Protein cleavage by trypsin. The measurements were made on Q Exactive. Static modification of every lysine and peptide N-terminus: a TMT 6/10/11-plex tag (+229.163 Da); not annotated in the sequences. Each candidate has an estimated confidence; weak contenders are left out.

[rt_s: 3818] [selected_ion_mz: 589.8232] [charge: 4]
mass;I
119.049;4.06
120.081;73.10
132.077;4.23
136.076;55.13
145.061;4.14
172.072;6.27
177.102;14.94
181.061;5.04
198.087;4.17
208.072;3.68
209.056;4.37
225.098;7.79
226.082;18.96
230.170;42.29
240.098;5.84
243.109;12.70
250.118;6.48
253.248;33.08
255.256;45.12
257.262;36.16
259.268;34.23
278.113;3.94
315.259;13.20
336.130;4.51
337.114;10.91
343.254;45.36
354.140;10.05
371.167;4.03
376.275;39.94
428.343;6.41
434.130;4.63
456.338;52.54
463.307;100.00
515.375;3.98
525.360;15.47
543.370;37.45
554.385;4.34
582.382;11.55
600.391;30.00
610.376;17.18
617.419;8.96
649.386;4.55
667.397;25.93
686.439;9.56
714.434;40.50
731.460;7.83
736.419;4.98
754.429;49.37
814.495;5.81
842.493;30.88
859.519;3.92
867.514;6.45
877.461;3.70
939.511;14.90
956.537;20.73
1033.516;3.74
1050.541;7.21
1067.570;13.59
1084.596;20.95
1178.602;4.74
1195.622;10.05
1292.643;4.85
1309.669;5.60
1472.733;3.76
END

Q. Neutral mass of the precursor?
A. That works out to 2355.264 Da: (m/z − 1.00728) × 4.

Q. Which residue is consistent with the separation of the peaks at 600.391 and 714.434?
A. The distance between the peaks is 114.043, which fits the residue mass of asparagine (N), 114.043.

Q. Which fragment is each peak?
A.
463.307 y2+
120.081 imm(F)
136.076 imm(Y)
456.338 b2+
754.429 y5+
343.254 b1+
230.170 intact tag
714.434 b5+
376.275 y1+
543.370 b3+
842.493 b6+
600.391 b4+
667.397 y4+
1084.596 b8+
956.537 b7+
610.376 y3+
525.360 b3-H2O+
939.511 b7-NH3+
1067.570 b8-NH3+
315.259 a1+
243.109 int. NQ
582.382 b4-H2O+
1195.622 b9-NH3+
686.439 a5+
250.118 int. NY-CO
867.514 y6+
428.343 a2+
172.072 int. GN
814.495 a6+
1309.669 b10-NH3+
736.419 y5-H2O+
649.386 y4-H2O+
145.061 int. SG
371.167 int. QNQ
515.375 a3+
278.113 int. NY
1472.733 b11-NH3+

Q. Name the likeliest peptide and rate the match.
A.
- LLSGNQNQQNYLSGFSK, probability 99%